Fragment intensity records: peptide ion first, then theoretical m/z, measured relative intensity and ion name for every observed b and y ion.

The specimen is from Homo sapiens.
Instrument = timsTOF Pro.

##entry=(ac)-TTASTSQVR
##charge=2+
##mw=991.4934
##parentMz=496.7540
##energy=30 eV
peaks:
245.1132|8 (b2) / 316.1503|8 (b3) / 402.2459|6 (y3) / 489.2780|27 (y4) / 590.3256|32 (y5)
677.3577|100 (y6) / 748.3948|46 (y7) / 849.4424|14 (y8)
END

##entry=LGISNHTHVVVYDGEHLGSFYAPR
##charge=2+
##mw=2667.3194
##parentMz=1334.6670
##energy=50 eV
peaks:
506.2722|51 (y4) / 723.3784|35 (b7) / 740.3726|45 (y6) / 797.3940|100 (y7) / 910.4781|36 (y8)
1047.5370|48 (y9) / 1058.5741|25 (b10) / 1157.6426|9 (b11)
END

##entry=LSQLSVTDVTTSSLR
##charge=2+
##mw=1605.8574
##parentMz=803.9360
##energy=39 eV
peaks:
288.2030|28 (y2) / 329.1819|23 (b3) / 375.2350|13 (y3) / 442.2660|18 (b4) / 462.2671|38 (y4)
529.2980|29 (b5) / 563.3148|43 (y5) / 628.3665|56 (b6) / 664.3624|82 (y6) / 729.4141|13 (b7)
763.4308|57 (y7) / 844.4411|25 (b8) / 878.4578|74 (y8) / 943.5095|20 (b9) / 979.5055|100 (y9)
1044.5571|18 (b10) / 1078.5739|24 (y10) / 1165.6060|79 (y11) / 1278.6899|29 (y12) / 1406.7485|13 (y13)
END

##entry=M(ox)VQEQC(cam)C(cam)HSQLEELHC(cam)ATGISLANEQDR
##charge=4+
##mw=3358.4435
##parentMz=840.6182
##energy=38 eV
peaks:
375.1697|55 (b3) / 418.2045|54 (y3) / 504.2122|98 (b4) / 523.2673|45 (y9++) / 545.1992|100 (b8++)
547.2471|94 (y4) / 661.2900|60 (y5) / 732.3271|47 (y6) / 786.3652|57 (y14++) / 842.9072|43 (y15++)
845.4112|35 (y7) / 907.4285|31 (y16++) / 932.4432|92 (y8) / 971.9498|45 (y17++) / 1045.5272|55 (y9)
1078.9344|87 (b17++) / 1102.5487|48 (y10) / 1157.9690|25 (b19++) / 1203.5964|25 (y11) / 1258.0271|69 (b21++)
1428.6266|41 (y24++) / 1571.7230|26 (y14)
END

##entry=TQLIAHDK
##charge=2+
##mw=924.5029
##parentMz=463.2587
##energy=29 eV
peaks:
230.1135|55 (b2) / 343.1976|77 (b3) / 399.1987|83 (y3) / 456.2816|77 (b4) / 470.2358|100 (y4)
583.3198|80 (y5) / 696.4039|82 (y6)
END

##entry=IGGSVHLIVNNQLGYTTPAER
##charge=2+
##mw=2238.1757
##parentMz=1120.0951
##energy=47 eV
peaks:
375.1987|45 (y3) / 551.2936|100 (b6) / 664.3777|27 (b7) / 674.3468|47 (y6) / 777.4617|37 (b8)
876.5302|38 (b9) / 894.4316|31 (y8) / 1232.6746|23 (b12)
END

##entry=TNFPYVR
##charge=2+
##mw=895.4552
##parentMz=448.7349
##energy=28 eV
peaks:
274.1874|41 (y2) / 437.2507|28 (y3) / 534.3035|100 (y4) / 681.3719|37 (y5) / 795.4148|21 (y6)
END